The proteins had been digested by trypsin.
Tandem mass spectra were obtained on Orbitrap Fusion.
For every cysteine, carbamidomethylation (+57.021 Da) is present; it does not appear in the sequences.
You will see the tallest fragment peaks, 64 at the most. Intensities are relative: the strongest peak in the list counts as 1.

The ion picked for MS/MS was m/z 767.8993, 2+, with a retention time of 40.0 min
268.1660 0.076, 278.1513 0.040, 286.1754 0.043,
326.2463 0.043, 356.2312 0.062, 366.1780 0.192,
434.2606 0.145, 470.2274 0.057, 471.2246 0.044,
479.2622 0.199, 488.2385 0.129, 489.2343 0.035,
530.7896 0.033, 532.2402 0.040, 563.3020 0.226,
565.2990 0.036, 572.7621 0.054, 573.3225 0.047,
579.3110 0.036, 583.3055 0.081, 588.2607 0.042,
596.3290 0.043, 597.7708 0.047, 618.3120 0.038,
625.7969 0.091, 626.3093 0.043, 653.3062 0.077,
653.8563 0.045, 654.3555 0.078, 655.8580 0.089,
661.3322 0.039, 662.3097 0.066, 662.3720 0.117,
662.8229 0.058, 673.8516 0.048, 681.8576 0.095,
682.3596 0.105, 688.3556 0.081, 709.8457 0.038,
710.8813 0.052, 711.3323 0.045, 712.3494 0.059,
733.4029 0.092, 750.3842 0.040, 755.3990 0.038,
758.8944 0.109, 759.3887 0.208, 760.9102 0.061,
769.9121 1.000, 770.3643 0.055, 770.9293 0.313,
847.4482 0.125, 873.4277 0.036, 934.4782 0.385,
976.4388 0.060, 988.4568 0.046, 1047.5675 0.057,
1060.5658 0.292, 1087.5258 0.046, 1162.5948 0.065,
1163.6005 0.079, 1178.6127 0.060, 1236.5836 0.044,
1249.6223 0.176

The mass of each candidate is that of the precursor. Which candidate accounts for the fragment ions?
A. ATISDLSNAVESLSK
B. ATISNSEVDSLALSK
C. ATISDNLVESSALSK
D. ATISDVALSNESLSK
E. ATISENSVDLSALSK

A fits best.

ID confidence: 0.99
Ion assignments: b3-H2O = 268.1660, b3 = 286.1754, y4 = 434.2606, b5-H2O = 470.2274, b5 = 488.2385, y5 = 563.3020, b6-H2O = 583.3055, y6 = 662.3720, y13^2 = 681.8576, y13^2+i = 682.3596, b7 = 688.3556, y7 = 733.4029, precursor-H2O^2 = 758.8944, precursor-NH3^2 = 759.3887, y8 = 847.4482, b9 = 873.4277, y9 = 934.4782, y10 = 1047.5675, y11 = 1162.5948, y11+i = 1163.6005, y12 = 1249.6223